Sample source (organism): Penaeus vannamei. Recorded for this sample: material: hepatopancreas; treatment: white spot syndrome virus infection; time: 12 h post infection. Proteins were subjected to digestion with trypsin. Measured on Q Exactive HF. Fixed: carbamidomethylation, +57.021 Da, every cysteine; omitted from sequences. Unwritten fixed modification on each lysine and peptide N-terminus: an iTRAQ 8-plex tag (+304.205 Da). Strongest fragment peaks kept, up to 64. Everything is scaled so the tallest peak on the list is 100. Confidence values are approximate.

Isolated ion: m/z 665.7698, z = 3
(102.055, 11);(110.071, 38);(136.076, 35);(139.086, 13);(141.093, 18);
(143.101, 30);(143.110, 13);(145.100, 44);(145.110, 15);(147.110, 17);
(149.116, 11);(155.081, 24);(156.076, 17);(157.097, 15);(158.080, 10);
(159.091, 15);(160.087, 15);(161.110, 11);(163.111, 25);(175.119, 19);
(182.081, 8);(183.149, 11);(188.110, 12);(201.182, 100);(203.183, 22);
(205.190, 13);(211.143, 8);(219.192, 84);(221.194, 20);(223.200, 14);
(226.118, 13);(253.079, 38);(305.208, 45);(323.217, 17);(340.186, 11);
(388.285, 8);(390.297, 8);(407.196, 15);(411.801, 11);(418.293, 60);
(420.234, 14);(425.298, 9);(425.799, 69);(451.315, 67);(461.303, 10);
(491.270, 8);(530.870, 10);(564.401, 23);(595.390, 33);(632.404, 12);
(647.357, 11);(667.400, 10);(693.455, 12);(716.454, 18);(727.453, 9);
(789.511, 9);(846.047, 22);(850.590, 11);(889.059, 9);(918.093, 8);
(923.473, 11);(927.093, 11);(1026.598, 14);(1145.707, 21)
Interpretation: LKPLEIELK
Probability correct: 99%
PTMs: only the fixed ones; Calculated mass: 1994.2908 Da; Mass error: -1.6 ppm; Explained intensity: 27%; Measured neutral mass: 1994.288 Da; Order taken from the database: P3-L4
Peaks accounted for:
(102.055, 11) imm. E;(110.071, 38) n/a;(136.076, 35) n/a;(139.086, 13) n/a;(141.093, 18) n/a;
(143.101, 30) n/a;(143.110, 13) n/a;(145.100, 44) n/a;(145.110, 15) n/a;(147.110, 17) n/a;
(149.116, 11) n/a;(155.081, 24) n/a;(156.076, 17) n/a;(157.097, 15) n/a;(158.080, 10) n/a;
(159.091, 15) n/a;(160.087, 15) n/a;(161.110, 11) n/a;(163.111, 25) n/a;(175.119, 19) n/a;
(182.081, 8) n/a;(183.149, 11) n/a;(188.110, 12) n/a;(201.182, 100) n/a;(203.183, 22) n/a;
(205.190, 13) n/a;(211.143, 8) n/a;(219.192, 84) n/a;(221.194, 20) n/a;(223.200, 14) n/a;
(226.118, 13) n/a;(253.079, 38) n/a;(305.208, 45) n/a;(323.217, 17) n/a;(340.186, 11) int PLE;
(388.285, 8) n/a;(390.297, 8) a1;(407.196, 15) n/a;(411.801, 11) n/a;(418.293, 60) b1;
(420.234, 14) n/a;(425.298, 9) n/a;(425.799, 69) b2^2+;(451.315, 67) y1;(461.303, 10) n/a;
(491.270, 8) n/a;(530.870, 10) b4^2+;(564.401, 23) y2;(595.390, 33) b5^2+;(632.404, 12) n/a;
(647.357, 11) n/a;(667.400, 10) n/a;(693.455, 12) y3;(716.454, 18) b7^2+;(727.453, 9) n/a;
(789.511, 9) y8^2+;(846.047, 22) n/a;(850.590, 11) b2;(889.059, 9) n/a;(918.093, 8) n/a;
(923.473, 11) n/a;(927.093, 11) n/a;(1026.598, 14) n/a;(1145.707, 21) y7